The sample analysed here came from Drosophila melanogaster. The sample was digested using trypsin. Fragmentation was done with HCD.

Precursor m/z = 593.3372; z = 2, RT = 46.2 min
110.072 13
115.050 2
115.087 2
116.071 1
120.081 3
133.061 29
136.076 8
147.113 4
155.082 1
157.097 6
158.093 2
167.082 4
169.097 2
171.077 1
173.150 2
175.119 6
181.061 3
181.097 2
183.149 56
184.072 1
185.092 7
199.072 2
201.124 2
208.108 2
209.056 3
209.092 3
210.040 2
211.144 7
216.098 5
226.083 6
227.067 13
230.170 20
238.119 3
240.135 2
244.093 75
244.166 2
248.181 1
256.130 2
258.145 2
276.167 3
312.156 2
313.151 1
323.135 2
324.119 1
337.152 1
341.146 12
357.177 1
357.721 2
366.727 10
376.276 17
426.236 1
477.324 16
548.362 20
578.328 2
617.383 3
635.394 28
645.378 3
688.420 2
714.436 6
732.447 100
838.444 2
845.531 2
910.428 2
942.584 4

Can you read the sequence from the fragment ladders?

A precursor at m/z 593.3372 with charge 2+ means a neutral mass of 1184.660 Da.

y ions read from the C-terminal end; the starting point is water plus a proton (19.018):
y1 376.276: +357.258 = K(+229.16)
y2 477.324: +101.048 = T
y3 548.362: +71.038 = A
y4 635.394: +87.032 = S
y5 732.447: +97.053 = P
y6 845.531: +113.084 = L/I
y7 942.584: +97.053 = P
From the final y ion to the full peptide (MH+): 243.08 = tentatively D + Q, or E + N, or G + W, order unknown

b ladder, read from the N-terminal end, beginning with a proton (1.007):
b2 244.093: +243.086 = tentatively D + Q, or E + N, or G + W, order unknown
b3 341.146: +97.053 = P

Reading, N- to C-terminus: [243.086]PLPSATK[+229.1629] (unresolved stretches are given as masses). L is written for L/I.

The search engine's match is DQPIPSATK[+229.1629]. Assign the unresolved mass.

- DQ: calculated 243.086, observed 243.086
Calculated mass 1184.660 Da; observed 1184.660 Da.

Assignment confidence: 99%
Peaks accounted for:
  157.097 internal-PS-CO
  167.082 internal-PS-H2O
  183.149 internal-PI-CO
  185.092 internal-PS
  211.144 internal-PI
  216.098 a2
  226.083 b2-H2O
  227.067 b2-NH3
  230.170 cleaved tag
  238.119 internal-PSA-H2O
  244.093 b2
  256.130 internal-PSA
  313.151 a3
  323.135 b3-H2O
  324.119 b3-NH3
  341.146 b3
  357.177 internal-PSAT
  357.721 y5-H2O^2
  366.727 y5^2
  376.276 y1
  477.324 y2
  548.362 y3
  617.383 y4-H2O
  635.394 y4
  714.436 y5-H2O
  732.447 y5
  845.531 y6
  942.584 y7